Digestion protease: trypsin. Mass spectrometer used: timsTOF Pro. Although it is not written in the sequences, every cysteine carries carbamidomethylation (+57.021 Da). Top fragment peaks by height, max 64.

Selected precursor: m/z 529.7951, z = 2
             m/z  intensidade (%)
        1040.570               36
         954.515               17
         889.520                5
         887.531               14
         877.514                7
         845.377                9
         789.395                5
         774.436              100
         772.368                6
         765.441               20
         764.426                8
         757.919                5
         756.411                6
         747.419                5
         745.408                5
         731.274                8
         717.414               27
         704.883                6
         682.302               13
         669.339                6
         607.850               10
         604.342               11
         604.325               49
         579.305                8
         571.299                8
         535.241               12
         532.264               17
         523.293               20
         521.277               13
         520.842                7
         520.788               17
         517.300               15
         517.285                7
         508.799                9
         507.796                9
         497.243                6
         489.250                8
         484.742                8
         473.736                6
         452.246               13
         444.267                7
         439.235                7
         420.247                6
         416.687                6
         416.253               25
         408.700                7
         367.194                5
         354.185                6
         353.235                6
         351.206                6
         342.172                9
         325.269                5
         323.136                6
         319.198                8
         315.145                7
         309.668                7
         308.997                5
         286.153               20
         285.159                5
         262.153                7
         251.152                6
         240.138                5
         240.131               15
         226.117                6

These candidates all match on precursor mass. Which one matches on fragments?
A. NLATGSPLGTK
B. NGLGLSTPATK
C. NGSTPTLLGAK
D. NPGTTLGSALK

Answer: B

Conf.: confident
Interpreted peaks: 774.436 -> y8 | 604.325 -> y6 | 717.414 -> y7 | 416.253 -> y4 | 520.788 -> precursor-H2O++ | 517.300 -> y5 | 887.531 -> y9 | 521.277 -> precursor-NH3++ | 342.172 -> b4 | 319.198 -> y3 | 444.267 -> y9++ | 756.411 -> y8-H2O | 285.159 -> b3